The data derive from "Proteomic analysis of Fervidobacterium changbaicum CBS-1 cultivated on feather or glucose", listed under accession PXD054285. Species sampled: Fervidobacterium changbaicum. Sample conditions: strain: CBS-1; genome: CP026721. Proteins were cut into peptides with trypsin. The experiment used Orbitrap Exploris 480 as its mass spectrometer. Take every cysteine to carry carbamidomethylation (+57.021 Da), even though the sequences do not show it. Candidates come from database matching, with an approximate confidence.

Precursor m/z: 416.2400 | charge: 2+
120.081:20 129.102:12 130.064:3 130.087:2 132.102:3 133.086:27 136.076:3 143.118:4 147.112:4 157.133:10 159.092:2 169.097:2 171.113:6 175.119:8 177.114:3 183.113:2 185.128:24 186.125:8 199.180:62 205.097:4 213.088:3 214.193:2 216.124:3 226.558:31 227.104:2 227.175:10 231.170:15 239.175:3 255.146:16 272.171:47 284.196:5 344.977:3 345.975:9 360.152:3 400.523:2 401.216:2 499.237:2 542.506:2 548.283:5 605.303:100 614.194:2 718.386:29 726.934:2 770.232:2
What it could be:
* LLGFEPR: 99%
Calculated monoisotopic mass: 830.4650 Da | Error: +0.5 ppm | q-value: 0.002 | Protein: Reverse gyrase (rgy, A0ABX5QV74) | Location: 219-225 | Taxon: Fervidobacterium changbaicum | Precursor neutral mass: 830.465 Da | Stretches of unproven order: none
Peaks accounted for:
175.119 y1
272.171 y2
401.216 y3
548.283 y4
605.303 y5
718.386 y6
227.175 b2
284.196 b3
255.146 y2-NH3
199.180 a2
143.118 LG-CO internal
171.113 LG internal
205.097 GF internal
227.104 EP internal
120.081 F immonium